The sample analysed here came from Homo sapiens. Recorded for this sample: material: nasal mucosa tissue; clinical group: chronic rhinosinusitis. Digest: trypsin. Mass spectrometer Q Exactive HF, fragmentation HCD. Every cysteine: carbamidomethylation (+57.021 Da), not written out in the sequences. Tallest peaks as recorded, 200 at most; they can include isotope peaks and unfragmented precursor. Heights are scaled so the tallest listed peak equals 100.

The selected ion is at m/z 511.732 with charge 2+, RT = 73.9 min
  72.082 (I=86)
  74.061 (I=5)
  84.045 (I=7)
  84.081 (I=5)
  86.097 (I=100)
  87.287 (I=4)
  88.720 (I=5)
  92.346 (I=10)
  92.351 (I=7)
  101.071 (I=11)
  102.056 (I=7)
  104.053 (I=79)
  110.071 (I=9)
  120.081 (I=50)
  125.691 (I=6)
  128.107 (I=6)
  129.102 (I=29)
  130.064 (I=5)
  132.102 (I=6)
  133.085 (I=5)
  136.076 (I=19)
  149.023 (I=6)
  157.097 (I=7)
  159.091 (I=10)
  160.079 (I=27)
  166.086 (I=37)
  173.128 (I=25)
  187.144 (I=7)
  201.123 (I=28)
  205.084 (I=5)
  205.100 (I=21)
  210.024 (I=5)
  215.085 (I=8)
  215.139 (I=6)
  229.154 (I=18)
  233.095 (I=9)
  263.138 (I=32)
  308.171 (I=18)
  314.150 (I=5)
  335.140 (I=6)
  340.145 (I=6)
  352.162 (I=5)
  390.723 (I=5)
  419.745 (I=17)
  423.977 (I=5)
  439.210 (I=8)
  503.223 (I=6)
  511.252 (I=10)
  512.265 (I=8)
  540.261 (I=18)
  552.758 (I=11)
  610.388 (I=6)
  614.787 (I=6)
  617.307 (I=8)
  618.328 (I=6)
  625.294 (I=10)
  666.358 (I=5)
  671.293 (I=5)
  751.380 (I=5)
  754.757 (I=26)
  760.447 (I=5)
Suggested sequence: MTVAHMWF, 0.55
Observed mass: 1021.449 Da
Fragment assignments:
m/z 166.09: y1+ +F
m/z 352.16: y2+ +W
m/z 233.10: b2+ +MT
m/z 540.26: b5+ +VAH
m/z 671.29: b6+ +M
m/z 215.09: b2-H2O+
m/z 314.15: b3-H2O+
m/z 205.10: a2+
m/z 512.27: a5+
m/z 503.22: precursor-NH3++
m/z 308.17: int VAH
m/z 340.15: int AHM
m/z 439.21: int VAHM
m/z 72.08: imm. V
m/z 74.06: imm. T
m/z 104.05: imm. M
m/z 110.07: imm. H
m/z 120.08: imm. F
m/z 159.09: imm. W